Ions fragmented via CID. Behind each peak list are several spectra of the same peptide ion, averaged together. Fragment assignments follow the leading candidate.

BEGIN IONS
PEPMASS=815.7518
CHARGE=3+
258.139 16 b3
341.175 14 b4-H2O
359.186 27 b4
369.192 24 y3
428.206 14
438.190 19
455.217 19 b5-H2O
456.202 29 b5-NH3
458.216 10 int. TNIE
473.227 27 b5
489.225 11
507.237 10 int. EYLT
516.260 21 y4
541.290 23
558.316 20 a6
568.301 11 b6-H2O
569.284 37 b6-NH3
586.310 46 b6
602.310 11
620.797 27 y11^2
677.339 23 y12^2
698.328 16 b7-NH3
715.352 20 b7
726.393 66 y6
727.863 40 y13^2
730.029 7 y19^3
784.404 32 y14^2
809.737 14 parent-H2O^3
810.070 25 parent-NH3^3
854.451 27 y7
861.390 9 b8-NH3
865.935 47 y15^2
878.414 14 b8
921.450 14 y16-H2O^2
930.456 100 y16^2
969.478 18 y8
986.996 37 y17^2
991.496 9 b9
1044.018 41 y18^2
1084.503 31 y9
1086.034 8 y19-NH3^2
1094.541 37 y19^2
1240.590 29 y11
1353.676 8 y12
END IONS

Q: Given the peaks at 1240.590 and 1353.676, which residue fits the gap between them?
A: The residue mass of leucine or isoleucine (L/I) is 113.084, which matches the gap of 113.086.

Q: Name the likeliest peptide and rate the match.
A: SGLTNIEYLTLGVDDQPLFHGR
Probability correct: 99%